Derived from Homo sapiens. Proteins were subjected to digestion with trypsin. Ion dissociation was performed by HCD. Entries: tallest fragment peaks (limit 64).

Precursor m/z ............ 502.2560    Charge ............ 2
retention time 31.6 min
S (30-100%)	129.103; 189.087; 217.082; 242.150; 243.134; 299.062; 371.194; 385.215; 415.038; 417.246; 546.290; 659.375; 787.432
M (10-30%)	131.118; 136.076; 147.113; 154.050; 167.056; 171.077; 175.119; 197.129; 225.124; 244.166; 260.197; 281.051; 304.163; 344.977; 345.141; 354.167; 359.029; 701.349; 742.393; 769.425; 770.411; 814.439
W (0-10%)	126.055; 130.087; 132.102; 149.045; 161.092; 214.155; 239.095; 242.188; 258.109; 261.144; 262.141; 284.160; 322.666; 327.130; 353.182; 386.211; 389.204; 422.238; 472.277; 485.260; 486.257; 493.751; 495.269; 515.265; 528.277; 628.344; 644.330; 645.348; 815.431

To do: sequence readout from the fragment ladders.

With a charge of 2+, the precursor at m/z 502.2560 amounts to 1002.497 Da as a neutral molecule.

y ions in order from the C-terminus, measured from water plus a proton (19.018):
y1 175.119: +156.101 = R
y2 304.163: +129.044 = E
y3 417.246: +113.083 = L/I
y4 546.290: +129.044 = E
y5 659.375: +113.085 = L/I
y6 787.432: +128.057 = Q
The last y ion falls 216.07 short of MH+, which corresponds to tentatively D + T, or E + S, order unknown

Series: b; read from: N-terminus; start: a proton (1.007):
b2 217.082: +216.075 = tentatively D + T, or E + S, order unknown
b3 345.141: +128.059 = Q

Combined: (216.075 Da)QLELER. These steps give only the mass of each gap. Mass does not tell L from I, so L stands for either.

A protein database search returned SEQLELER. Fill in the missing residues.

The gap of 216.075 is SE, calculated 216.075.
Calculated mass 1002.498 Da; observed 1002.497 Da.

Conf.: firm
Interpreted peaks: y6 = 787.43; int QL = 242.15; y5 = 659.38; a2 = 189.09; y4 = 546.29; b2 = 217.08; y6-H2O(2+) = 385.22; int LE = 243.13; y3 = 417.25; int EQL = 371.19; y6-NH3 = 770.41; int LE-H2O = 225.12; y1 = 175.12; b3 = 345.14; y2 = 304.16; y6-H2O = 769.43; int EQ = 258.11; int LELE = 485.26; y4-H2O = 528.28; int QL-CO = 214.16; b3-H2O = 327.13; int EQL-H2O = 353.18